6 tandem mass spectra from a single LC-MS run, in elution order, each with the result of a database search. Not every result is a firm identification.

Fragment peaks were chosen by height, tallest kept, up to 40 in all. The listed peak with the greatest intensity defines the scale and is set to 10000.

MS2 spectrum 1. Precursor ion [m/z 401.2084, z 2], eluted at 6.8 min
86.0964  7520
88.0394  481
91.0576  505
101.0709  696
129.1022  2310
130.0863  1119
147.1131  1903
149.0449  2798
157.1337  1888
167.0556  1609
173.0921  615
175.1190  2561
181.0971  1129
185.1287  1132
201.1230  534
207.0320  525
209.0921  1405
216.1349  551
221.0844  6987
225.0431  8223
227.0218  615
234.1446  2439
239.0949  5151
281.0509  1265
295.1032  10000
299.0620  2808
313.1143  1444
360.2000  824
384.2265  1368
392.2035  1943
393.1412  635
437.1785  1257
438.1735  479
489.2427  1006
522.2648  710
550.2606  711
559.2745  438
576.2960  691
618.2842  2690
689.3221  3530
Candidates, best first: {"QPDNISK": "very strong"}
Monoisotopic mass: 800.4028 Da
Intensity explained: 28%
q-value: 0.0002
Residues whose order the peaks leave open: Q1-P2, D3-I5
Fragment matches: {"y1": 147.1131, "y2": 234.1446, "y5": 576.2960, "y1-H2O": 129.1022, "y1-NH3": 130.0863, "y2-H2O": 216.1349, "y5-NH3": 559.2745, "b2-NH3": 209.0921, "b4-H2O": 437.1785, "b5-H2O": 550.2606, "a1": 101.0709, "prec-H2O++": 392.2035, "imm L/I": 86.0964, "imm D": 88.0394}

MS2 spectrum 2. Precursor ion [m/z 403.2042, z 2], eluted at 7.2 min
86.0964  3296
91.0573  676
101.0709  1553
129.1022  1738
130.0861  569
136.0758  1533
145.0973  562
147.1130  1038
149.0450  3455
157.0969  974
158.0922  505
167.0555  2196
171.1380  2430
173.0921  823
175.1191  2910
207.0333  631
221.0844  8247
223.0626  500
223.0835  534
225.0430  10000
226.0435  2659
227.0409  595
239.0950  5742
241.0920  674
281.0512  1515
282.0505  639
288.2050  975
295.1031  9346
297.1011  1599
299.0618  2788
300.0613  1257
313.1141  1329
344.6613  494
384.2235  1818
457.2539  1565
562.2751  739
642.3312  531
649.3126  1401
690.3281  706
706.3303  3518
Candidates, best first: {"VGSC[+57.0215]GAVR": "strong"}
Monoisotopic mass: 804.3912 Da
Intensity explained: 15%
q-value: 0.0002
Residues whose order the peaks leave open: C4-V7
Fragment matches: {"y1": 175.1191, "y5": 562.2751, "y6": 649.3126, "y7": 706.3303, "b2": 157.0969, "y1-NH3": 158.0922, "y7-H2O++": 344.6613, "a2": 129.1022}

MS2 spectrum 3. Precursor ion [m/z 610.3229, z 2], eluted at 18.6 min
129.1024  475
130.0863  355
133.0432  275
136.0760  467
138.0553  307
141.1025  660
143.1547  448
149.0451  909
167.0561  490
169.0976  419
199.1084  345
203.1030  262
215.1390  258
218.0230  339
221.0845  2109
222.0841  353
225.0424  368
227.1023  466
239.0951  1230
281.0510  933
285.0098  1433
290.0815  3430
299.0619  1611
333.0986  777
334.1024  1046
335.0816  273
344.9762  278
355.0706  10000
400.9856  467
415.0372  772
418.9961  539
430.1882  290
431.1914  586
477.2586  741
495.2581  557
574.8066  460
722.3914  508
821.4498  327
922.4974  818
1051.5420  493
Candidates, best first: {"APETVNIGYQK": "strong"}
Monoisotopic mass: 1218.6245 Da
Intensity explained: 15%
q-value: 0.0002
Residues whose order the peaks leave open: N6-I7, G8-K11
Fragment matches: {"y4": 495.2581, "y6": 722.3914, "y7": 821.4498, "y8": 922.4974, "y9": 1051.5420, "y10++": 574.8066, "b2": 169.0976, "y1-H2O": 129.1024, "y1-NH3": 130.0863, "a2": 141.1025, "imm Y": 136.0760}

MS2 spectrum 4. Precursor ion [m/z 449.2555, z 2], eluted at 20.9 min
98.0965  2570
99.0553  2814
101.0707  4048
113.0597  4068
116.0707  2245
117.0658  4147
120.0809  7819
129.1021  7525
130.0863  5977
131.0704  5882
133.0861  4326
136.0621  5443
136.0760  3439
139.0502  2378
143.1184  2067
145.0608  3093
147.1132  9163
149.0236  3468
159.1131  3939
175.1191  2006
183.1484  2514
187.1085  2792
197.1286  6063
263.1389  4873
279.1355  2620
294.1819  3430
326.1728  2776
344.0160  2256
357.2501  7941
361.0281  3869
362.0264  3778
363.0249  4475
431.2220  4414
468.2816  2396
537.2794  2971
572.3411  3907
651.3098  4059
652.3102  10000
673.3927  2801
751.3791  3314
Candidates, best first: {"[-17.0265]-QLTSQPIK": "very strong"}
Monoisotopic mass: 896.4967 Da
Intensity explained: 31%
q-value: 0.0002
Residues whose order the peaks leave open: Q1-L2, S4-Q5, P6-I7
Fragment matches: {"y1": 147.1132, "y3": 357.2501, "y5": 572.3411, "y6": 673.3927, "b3": 326.1728, "y1-H2O": 129.1021, "y1-NH3": 130.0863, "y4-NH3": 468.2816, "a2": 197.1286, "imm Q": 101.0707}

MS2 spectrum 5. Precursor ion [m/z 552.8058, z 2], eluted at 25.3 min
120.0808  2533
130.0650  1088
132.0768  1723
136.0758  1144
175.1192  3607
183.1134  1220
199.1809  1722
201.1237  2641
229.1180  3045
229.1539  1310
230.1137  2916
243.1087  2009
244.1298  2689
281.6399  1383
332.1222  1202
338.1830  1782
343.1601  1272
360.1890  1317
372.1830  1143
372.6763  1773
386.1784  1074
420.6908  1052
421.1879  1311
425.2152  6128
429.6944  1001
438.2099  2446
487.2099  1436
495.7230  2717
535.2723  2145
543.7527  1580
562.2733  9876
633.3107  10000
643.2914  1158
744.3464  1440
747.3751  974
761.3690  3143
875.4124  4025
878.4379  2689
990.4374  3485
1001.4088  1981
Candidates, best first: {"IIGYTDLPGR": "weak"}
Fragment matches: {"y1": 175.1192, "y8": 878.4379, "a2": 199.1809, "imm Y": 136.0758}
Apparently also in the isolation window: LDNQAHSYR (2+), giving b2 229.1180, y2 338.1830, b3 343.1601, y3 425.2152, y4 562.2733, y5 633.3107, y6 761.3690, y7 875.4124, y8 990.4374

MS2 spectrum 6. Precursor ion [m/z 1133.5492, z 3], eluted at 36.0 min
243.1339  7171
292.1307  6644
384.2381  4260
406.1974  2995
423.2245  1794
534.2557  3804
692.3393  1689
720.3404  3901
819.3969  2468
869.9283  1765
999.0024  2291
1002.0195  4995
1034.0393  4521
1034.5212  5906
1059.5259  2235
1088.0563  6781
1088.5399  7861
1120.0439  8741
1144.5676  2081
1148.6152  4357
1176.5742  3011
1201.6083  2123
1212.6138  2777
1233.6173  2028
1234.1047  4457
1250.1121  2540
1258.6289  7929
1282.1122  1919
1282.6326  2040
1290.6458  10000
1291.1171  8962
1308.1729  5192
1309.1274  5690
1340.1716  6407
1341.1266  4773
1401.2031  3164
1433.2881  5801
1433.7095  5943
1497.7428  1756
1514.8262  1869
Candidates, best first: {"LEYQWVNNIGDAGTVGTRPDNGM[+15.9949]LSLGVSYR": "strong"}
Monoisotopic mass: 3397.6361 Da
Intensity explained: 39%
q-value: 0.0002
Residues whose order the peaks leave open: L1-E2, G10-V15, G16-D20, N21-R31
Fragment matches: {"y11": 1212.6138, "y16++": 869.9283, "y22++": 1120.0439, "y23++": 1176.5742, "y24++": 1233.6173, "y25++": 1290.6458, "y26++": 1340.1716, "b2": 243.1339, "b3": 406.1974, "b4": 534.2557, "b5": 720.3404, "b6": 819.3969, "y24-CH4SO++": 1201.6083, "y25-CH4SO++": 1258.6289, "y25-NH3++": 1282.1122, "a5": 692.3393}

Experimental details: Digestion was done with trypsin. The fragmentation method was HCD, and the measurements were made on Orbitrap Exploris 240.